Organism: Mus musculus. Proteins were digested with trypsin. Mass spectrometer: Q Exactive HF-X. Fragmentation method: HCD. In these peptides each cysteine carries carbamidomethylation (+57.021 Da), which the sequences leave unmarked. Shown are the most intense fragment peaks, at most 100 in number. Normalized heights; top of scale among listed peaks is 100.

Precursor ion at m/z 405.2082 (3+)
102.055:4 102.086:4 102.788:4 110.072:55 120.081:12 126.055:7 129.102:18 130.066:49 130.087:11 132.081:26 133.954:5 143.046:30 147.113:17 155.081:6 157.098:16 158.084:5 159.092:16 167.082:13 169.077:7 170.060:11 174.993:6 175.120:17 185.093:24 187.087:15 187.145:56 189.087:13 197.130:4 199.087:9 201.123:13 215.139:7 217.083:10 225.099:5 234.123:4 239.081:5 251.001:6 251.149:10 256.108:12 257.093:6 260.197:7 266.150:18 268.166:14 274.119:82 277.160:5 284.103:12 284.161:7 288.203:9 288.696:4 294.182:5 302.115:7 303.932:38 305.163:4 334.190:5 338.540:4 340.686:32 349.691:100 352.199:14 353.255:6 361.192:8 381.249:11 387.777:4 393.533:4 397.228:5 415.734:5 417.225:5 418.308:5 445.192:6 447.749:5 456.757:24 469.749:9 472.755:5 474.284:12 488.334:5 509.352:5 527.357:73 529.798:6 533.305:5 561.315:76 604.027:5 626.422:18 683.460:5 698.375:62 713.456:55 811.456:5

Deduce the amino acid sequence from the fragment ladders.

The precursor ion (m/z 405.2082, charge 3+) has a neutral mass of 1212.603 Da.

y series, C-terminal end first, starting from the mass of water plus a proton (19.018):
y1 175.120: +156.102 = R
y2 288.203: +113.083 = L/I
y3 474.284: +186.081 = W
y4 561.315: +87.031 = S
y5 698.375: +137.060 = H
y6 811.456: +113.081 = L/I
The last y ion falls 402.15 short of MH+, which corresponds to residues not identified by this step

These singly charged ions give only part of the sequence: (402.15 Da)LHSWLR. I and L are not distinguished.

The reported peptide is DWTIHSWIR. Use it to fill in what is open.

Gap 402.15 -> DWT (402.154)
Total: 1212.604 Da calculated, 1212.603 Da from the precursor.

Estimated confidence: 99%
Labelled peaks: y1 = 175.120 | y2 = 288.203 | y3 = 474.284 | y4 = 561.315 | y5 = 698.375 | y5^2 = 349.691 | y6 = 811.456 | y7^2 = 456.757 | b2 = 302.115 | y5-H2O^2 = 340.686 | y6-H2O^2 = 397.228 | y7-H2O^2 = 447.749 | b2-H2O = 284.103 | a2 = 274.119 | internal TIH-H2O = 334.190 | internal TIH = 352.199 | immonium H = 110.072 | immonium W = 159.092